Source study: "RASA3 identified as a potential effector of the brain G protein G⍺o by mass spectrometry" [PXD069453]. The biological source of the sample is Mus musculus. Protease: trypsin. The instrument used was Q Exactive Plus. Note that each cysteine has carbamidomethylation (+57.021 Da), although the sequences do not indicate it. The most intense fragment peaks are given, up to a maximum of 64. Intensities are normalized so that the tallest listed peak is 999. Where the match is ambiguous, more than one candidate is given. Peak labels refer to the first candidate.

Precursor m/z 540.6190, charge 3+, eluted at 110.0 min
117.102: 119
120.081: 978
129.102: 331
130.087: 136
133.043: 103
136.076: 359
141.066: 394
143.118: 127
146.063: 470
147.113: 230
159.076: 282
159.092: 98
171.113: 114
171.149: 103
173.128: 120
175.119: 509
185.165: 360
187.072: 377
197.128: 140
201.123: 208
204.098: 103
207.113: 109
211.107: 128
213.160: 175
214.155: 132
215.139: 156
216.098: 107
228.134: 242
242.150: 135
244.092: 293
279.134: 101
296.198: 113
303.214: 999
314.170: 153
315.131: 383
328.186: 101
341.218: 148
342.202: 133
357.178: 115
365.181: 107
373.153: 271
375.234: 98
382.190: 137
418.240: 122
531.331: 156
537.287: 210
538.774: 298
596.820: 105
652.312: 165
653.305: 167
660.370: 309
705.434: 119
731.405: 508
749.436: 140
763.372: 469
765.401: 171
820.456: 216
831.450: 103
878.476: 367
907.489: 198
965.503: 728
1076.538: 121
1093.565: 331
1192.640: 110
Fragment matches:
175.119  y1+ +R
303.214  y2+ +K
418.240  y3+ +D
531.331  y4+ +L
660.370  y5+ +E
731.405  y6+ +A
878.476  y7+ +F
965.503  y8+ +S
1093.565  y9+ +Q
1192.640  y10+ +V
596.820  y10++
187.072  b2+ +AD
315.131  b3+ +Q
1076.538  y9-NH3+
538.774  y9-NH3++
159.076  a2+
185.165  internal-LV-CO
213.160  internal-LV
214.155  internal-QL-CO
216.098  internal-QS
228.134  internal-VQ
242.150  internal-QL
244.092  internal-DQ
314.170  internal-AEL
341.218  internal-QLV
357.178  internal-DQL
120.081  immonium F
Proposed peptide: ADQLVQSFAELDKR, 0.99
Monoisotopic mass: 1618.8315 Da
Error: +2.3 ppm
Intensity explained: 57%
Bond coverage: 12 of 13
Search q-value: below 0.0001
Protein match: Spectrin beta chain (Sptbn4, Q8VIE5)
Protein positions: 1408-1421